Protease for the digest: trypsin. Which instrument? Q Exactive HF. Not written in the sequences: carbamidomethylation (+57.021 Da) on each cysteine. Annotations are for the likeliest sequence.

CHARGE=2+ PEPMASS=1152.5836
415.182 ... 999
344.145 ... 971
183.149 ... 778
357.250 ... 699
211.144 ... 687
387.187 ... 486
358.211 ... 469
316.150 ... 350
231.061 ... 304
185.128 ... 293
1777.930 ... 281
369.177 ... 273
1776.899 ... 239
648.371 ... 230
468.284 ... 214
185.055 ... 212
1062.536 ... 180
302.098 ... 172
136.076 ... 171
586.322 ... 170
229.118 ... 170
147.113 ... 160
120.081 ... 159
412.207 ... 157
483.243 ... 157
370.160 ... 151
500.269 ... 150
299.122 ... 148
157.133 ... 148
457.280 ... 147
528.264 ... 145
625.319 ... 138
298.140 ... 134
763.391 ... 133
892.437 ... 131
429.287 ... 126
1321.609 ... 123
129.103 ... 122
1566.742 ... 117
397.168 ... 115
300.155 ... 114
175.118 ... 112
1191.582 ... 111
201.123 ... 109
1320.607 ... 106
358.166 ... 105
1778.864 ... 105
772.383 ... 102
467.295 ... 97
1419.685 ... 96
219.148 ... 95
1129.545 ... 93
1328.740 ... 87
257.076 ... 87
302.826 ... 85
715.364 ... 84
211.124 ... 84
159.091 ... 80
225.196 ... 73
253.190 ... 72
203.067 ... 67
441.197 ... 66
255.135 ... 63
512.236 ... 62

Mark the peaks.
147.11: y1 +K | 357.25: y3 +PI | 648.37: y5 +YQ | 763.39: y6 +D | 892.44: y7 +E | 1062.54: y9 +GL | 1191.58: y10 +E | 1320.61: y11 +E | 1419.69: y12 +V | 1566.74: y13 +F | 1776.90: y15 +PI | 231.06: b2 +N(deam)D | 344.15: b3 +L | 415.18: b4 +A | 528.26: b5 +L | 625.32: b6 +P | 129.10: y1-H2O | 467.30: y4-H2O | 468.28: y4-NH3 | 397.17: b4-H2O | 203.07: a2 | 316.15: a3 | 387.19: a4 | 500.27: a5 | 157.13: internal LA-CO | 183.15: internal LP-CO | 185.13: internal LA | 201.12: internal DL-CO | 211.14: internal LP | 229.12: internal DL | 300.16: internal DLA | 358.21: internal PIF | 457.28: internal PIFV | 586.32: internal PIFVE | 715.36: internal PIFVEE | 120.08: immonium F | 136.08: immonium Y | 1321.61: y11 M+1

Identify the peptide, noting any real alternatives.
N(deam)DLALPIFVEEGLEDYQPIK
Chance of being right: 98%

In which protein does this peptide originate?
Delta-aminolevulinic acid dehydratase (hemB, B4EX90, Proteus mirabilis), residues 31 to 50.